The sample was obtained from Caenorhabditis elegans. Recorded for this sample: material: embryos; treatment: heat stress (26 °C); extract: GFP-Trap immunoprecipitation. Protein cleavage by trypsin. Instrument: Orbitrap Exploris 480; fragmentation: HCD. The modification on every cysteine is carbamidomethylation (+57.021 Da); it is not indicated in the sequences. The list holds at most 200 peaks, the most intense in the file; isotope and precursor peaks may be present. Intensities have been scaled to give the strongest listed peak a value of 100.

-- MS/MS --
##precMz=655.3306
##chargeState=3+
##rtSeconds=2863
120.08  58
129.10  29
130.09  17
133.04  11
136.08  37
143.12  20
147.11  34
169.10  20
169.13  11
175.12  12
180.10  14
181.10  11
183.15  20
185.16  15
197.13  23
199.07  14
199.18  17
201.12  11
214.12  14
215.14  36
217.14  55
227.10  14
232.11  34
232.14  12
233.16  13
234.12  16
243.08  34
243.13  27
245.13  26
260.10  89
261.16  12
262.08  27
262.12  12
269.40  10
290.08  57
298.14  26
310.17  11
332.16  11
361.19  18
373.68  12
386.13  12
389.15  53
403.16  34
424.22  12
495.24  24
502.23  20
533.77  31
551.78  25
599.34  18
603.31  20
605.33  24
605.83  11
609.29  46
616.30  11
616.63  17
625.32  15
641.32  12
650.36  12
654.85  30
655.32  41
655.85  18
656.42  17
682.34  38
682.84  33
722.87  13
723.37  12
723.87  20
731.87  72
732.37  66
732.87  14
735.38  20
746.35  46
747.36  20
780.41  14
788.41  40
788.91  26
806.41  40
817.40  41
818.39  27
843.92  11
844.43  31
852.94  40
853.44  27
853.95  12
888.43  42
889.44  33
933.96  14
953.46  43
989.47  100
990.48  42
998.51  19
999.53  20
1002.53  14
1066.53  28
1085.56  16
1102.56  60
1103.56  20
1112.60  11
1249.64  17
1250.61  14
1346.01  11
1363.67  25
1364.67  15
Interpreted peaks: y1 +K at 147.11 | y2 +Y at 310.17 | y3 +N at 424.22 | y5 +GQ at 609.29 | y6 +H at 746.35 | y6^2 at 373.68 | y7 +A at 817.40 | y8 +A at 888.43 | y9 +T at 989.47 | y9^2 at 495.24 | y10 +L at 1102.56 | y10^2 at 551.78 | y11 +F at 1249.64 | y11^2 at 625.32 | y12 +N at 1363.67 | y12^2 at 682.34 | y13^2 +V at 731.87 | y14^2 +I at 788.41 | y15^2 +E at 852.94 | b2 +VC at 260.10 | b3 +E at 389.15 | b4 +I at 502.23 | y1-H2O at 129.10 | y1-NH3 at 130.09 | y13-H2O^2 at 722.87 | y15-H2O^2 at 843.92 | y15-NH3^2 at 844.43 | a2 at 232.11 | LT-H2O internal at 197.13 | VN internal at 214.12 | LT internal at 215.14 | FL-CO internal at 233.16 | NF-CO internal at 234.12 | EI internal at 243.13 | FL internal at 261.16 | CE-CO internal at 262.08 | NF internal at 262.12 | CE internal at 290.08 | VNF internal at 361.19 | CEI internal at 403.16 | imm. F at 120.08 | imm. C(cam) at 133.04 | imm. Y at 136.08 | y12^2 M+1 at 682.84 | y13-H2O^2 M+1 at 723.37 | y13^2 M+1 at 732.37 | y13^2 M+2 at 732.87 | y14^2 M+1 at 788.91 | y7 M+1 at 818.39 | y15^2 M+1 at 853.44 | y8 M+1 at 889.44 | y9 M+1 at 990.48 | y10 M+1 at 1103.56 | y12 M+1 at 1364.67
Hits:
  VCEIVNFLTAAHGQNYK [99%]
Modifications: only the fixed ones; Molecular formula: C87H134N24O26S; Monoisotopic mass: 1962.9622 Da; Bond coverage: 14 of 16; From protein: RNA helicase (CELE_Y54G11A.3, Q9XVZ6); Species: Caenorhabditis elegans; Neutral mass: 1962.970 Da; Residues whose order the peaks leave open: V1-C2, G13-Q14